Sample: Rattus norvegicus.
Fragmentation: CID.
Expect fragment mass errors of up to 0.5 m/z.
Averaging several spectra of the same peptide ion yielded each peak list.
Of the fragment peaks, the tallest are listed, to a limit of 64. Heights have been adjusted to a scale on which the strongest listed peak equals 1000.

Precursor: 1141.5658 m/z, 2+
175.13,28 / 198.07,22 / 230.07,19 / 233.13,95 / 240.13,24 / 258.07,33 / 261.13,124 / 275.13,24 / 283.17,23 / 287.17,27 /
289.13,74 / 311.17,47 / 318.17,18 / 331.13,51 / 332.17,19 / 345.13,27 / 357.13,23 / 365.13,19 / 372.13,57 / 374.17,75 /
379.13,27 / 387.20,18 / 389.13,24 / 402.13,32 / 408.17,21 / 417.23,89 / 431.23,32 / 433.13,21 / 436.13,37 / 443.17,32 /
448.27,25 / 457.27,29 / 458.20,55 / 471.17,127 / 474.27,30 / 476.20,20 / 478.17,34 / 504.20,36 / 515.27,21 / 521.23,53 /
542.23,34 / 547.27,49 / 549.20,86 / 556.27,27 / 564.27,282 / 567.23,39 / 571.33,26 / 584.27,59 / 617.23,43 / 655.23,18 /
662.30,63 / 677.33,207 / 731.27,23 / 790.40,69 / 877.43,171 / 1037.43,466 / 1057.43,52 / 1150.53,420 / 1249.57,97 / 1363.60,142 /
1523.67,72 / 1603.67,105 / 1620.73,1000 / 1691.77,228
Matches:
1. FIIGC[Carbamidomethyl]APC[Carbamidomethyl]NVIC[Carbamidomethyl]SIIFQNR (possible, 50%)
2. FILGC[Carbamidomethyl]APC[Carbamidomethyl]NVIC[Carbamidomethyl]SIIFQNR (possible, 50%)
The sequence fits with Ile and with Leu.
Interpreted peaks (best match):
* 1620.73 = y13
* 1037.43 = y8
* 1150.53 = y9
* 564.27 = y4
* 1691.77 = y14
* 677.33 = y5
* 877.43 = y7
* 1363.60 = y11
* 261.13 = b2
* 1603.67 = y13-17
* 1249.57 = y10
* 233.13 = a2
* 417.23 = y3
* 374.17 = b3
* 289.13 = y2
* 1523.67 = y12
* 790.40 = y6
* 662.30 = b6
* 547.27 = y4-17
* 431.23 = b4
* 175.13 = y1
* 731.27 = a7
* 357.13 = b3-17